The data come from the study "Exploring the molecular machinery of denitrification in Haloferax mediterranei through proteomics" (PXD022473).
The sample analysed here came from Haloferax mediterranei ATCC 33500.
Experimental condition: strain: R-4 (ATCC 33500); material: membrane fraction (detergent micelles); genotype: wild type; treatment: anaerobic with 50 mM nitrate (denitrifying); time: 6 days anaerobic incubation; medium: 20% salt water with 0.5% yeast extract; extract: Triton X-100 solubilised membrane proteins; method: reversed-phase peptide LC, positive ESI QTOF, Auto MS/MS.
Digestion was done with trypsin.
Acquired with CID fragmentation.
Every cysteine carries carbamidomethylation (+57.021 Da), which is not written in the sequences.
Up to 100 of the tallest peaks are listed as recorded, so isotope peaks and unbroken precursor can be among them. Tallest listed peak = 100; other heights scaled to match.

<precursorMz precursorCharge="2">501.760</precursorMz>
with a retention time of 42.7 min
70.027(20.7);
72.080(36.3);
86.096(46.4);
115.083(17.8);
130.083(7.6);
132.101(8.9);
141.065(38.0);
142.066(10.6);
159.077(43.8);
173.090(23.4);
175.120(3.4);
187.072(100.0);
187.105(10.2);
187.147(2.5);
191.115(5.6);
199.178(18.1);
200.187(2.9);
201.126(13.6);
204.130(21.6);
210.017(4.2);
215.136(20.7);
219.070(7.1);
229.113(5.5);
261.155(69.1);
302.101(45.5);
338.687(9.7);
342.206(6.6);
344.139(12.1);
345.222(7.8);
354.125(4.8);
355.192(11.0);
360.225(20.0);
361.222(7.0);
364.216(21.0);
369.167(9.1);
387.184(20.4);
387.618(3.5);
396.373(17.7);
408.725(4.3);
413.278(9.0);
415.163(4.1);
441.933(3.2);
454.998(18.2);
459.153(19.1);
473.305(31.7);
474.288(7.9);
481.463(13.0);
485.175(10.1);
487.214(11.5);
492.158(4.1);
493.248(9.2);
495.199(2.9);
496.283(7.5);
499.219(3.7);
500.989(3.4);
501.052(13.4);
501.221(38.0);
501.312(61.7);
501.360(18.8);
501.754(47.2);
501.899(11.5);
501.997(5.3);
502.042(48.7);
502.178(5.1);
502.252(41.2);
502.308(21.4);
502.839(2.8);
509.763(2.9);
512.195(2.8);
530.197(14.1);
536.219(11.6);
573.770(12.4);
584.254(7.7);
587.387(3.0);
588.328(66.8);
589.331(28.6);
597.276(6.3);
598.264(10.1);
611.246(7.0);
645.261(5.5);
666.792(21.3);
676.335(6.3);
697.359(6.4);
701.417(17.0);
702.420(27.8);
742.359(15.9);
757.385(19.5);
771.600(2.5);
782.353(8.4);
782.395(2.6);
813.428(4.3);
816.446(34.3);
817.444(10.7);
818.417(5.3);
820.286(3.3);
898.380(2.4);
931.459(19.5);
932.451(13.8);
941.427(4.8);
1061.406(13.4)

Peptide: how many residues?
Residues: 10.

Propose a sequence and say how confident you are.
ADDLDLVGGK [strong, 90%]

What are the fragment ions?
[(72.08, "Imm-V"), (86.10, "Imm-L/I"), (130.08, "y1-NH3"), (159.08, "a2"), (187.07, "b2"), (187.11, "y2-NH3"), (204.13, "y2"), (261.16, "y3"), (302.10, "b3"), (342.21, "y7-H2O++"), (360.23, "y4"), (408.73, "y8++"), (473.31, "y5"), (493.25, "precursor-NH3++"), (501.75, "precursor++"), (512.20, "b5-H2O"), (530.20, "b5"), (588.33, "y6"), (589.33, "y6 13C"), (701.42, "y7"), (742.36, "b7"), (816.45, "y8"), (817.44, "y8 13C"), (931.46, "y9")]

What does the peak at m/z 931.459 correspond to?
mz=931.459; ion=y9; description=the last 9 residues (DDLDLVGGK), charge 1+